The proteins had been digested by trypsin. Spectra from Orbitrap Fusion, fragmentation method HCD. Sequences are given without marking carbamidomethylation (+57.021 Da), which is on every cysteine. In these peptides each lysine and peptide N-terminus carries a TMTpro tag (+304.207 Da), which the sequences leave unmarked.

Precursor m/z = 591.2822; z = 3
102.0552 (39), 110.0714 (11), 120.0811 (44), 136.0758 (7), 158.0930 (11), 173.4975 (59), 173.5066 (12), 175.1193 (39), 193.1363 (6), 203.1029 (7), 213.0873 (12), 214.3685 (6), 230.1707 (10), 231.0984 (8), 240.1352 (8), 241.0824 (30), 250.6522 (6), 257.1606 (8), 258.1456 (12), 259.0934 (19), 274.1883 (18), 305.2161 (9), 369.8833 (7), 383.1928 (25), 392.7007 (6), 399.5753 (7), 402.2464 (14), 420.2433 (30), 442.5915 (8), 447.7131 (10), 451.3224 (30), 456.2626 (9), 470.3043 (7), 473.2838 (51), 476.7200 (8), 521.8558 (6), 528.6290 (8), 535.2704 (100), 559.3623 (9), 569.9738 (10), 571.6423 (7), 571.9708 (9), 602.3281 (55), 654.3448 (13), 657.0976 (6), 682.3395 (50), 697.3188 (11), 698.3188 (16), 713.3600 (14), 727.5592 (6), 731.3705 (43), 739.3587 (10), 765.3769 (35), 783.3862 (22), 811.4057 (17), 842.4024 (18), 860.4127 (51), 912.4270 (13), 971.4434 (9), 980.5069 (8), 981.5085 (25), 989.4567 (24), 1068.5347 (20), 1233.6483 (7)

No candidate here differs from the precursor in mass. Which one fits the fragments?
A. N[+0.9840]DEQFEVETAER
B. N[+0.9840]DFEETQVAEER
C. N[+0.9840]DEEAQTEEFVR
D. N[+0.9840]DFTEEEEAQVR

Result: D, N[+0.9840]DFTEEEEAQVR. b and y ions that find a matching peak: 3 for A, 5 for B, 4 for C and 13 for D.

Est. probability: 0.99
Interpreted peaks:
  535.2704 b2
  602.3281 y5
  860.4127 y7
  473.2838 y4
  682.3395 b3
  120.0811 imm(F)
  731.3705 y6
  175.1193 y1
  102.0552 imm(E)
  765.3769 b4-H2O
  420.2433 b1
  241.0824 internal EE-H2O
  989.4567 y8
  783.3862 b4
  259.0934 internal EE
  274.1883 y2
  842.4024 y7-H2O
  402.2464 y3
  713.3600 y6-H2O
  912.4270 b5
  654.3448 a3
  213.0873 internal TE-H2O
  158.0930 y1-NH3
  305.2161 cleaved tag
  456.2626 y4-NH3
  971.4434 y8-H2O
  231.0984 internal TE
  257.1606 y2-NH3
  203.1029 internal TE-CO